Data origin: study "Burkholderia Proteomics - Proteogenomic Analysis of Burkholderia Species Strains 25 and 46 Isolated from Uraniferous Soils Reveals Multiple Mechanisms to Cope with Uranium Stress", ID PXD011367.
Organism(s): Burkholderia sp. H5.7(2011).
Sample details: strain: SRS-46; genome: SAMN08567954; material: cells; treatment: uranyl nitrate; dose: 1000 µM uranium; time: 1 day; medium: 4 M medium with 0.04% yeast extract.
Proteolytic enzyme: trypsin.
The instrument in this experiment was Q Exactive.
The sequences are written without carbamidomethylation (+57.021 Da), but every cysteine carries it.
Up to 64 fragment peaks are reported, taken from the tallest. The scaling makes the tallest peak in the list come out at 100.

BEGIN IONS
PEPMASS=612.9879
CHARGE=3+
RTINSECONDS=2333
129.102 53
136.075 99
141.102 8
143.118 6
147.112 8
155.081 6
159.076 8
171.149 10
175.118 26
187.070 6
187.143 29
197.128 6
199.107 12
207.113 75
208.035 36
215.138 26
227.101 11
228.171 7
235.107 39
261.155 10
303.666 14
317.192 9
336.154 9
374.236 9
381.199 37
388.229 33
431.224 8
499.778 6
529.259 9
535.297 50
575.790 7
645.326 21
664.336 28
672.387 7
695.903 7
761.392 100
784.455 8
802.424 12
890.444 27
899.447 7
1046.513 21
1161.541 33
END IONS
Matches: {"YATIVKDGVEPEFAAAR": "99%"}
PTMs: none
Chemical formula: C83H129N21O26
Explained intensity: 72%
Bond coverage: 11 of 16
Neutral mass: 1835.942 Da
Residues the ladder does not order: Y1-A2, I4-V5, G8-E10
Ions assigned: 136.075 [imm(Y)]; 175.118 [y1]; 187.143 [internal TI-CO]; 197.128 [internal TI-H2O]; 199.107 [internal EP-CO]; 207.113 [a2]; 215.138 [internal TI]; 227.101 [internal EP]; 228.171 [internal VK]; 235.107 [b2]; 317.192 [y3]; 336.154 [b3]; 381.199 [y7(2+)]; 388.229 [y4]; 431.224 [b4-H2O]; 535.297 [y5]; 645.326 [y12(2+)]; 664.336 [y6]; 761.392 [y7]; 1046.513 [y10]; 1161.541 [y11]